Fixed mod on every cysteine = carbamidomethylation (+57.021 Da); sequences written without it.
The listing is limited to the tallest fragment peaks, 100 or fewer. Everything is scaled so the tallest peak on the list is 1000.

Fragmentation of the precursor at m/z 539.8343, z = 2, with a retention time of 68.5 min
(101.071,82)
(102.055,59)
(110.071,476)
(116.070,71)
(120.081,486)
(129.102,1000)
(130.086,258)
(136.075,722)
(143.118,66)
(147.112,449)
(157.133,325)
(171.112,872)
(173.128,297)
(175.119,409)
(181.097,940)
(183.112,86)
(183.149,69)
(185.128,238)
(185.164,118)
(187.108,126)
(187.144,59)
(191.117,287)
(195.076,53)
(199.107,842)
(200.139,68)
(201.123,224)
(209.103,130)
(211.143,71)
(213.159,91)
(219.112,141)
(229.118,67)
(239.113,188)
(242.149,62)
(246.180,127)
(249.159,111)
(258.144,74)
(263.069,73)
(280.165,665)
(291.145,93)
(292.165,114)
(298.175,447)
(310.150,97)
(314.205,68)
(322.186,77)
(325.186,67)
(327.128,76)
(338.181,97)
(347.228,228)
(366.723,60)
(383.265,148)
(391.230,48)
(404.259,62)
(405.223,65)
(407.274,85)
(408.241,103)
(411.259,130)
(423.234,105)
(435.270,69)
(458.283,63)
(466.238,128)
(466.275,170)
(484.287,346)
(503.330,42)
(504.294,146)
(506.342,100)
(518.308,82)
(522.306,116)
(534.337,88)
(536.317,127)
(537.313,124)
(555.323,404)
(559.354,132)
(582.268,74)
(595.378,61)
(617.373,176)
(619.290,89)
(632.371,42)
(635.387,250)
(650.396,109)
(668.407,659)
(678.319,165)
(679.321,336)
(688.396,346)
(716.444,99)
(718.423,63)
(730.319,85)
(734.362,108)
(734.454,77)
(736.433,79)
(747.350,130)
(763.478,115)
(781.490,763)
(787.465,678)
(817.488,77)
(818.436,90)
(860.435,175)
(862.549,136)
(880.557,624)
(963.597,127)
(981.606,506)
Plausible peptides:
  PTVILAHTVK [99%]
Calculated monoisotopic mass: 1077.6546 Da
Error: -0.5 ppm
Backbone bonds with an ion: 9 of 9
Observed mass: 1077.654 Da
Annotated peaks: 129.10 (y1-18); 181.10 (b2-18); 171.11 (a2); 199.11 (b2); 781.49 (y7); 280.17 (b3-18); 668.41 (y6); 880.56 (y8); 981.61 (y9); 110.07 (H immonium); 147.11 (y1); 298.18 (b3); 555.32 (y5); 484.29 (y4); 157.13 (internal LA-28); 173.13 (internal TV-28); 130.09 (y1-17); 185.13 (internal LA); 347.23 (y3); 201.12 (internal TV); 239.11 (internal HT); 466.28 (y4-18); 383.27 (a4); 862.55 (y8-18); 411.26 (b4); 209.10 (internal AH); 246.18 (y2); 963.60 (y9-18); 537.31 (y5-18); 185.16 (internal VI-28); 763.48 (y7-18); 650.40 (y6-18); 423.23 (internal LAHT); 408.24 (b8-18^2+); 310.15 (internal AHT); 338.18 (internal HTV); 213.16 (internal VI); 183.11 (internal TV-18); 322.19 (internal LAH); 435.27 (internal ILAH); 314.21 (internal TVI); 595.38 (b6); 366.72 (b7^2+)

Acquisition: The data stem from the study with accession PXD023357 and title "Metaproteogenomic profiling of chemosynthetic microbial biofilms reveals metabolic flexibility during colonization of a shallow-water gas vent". The peptides result from digestion with trypsin.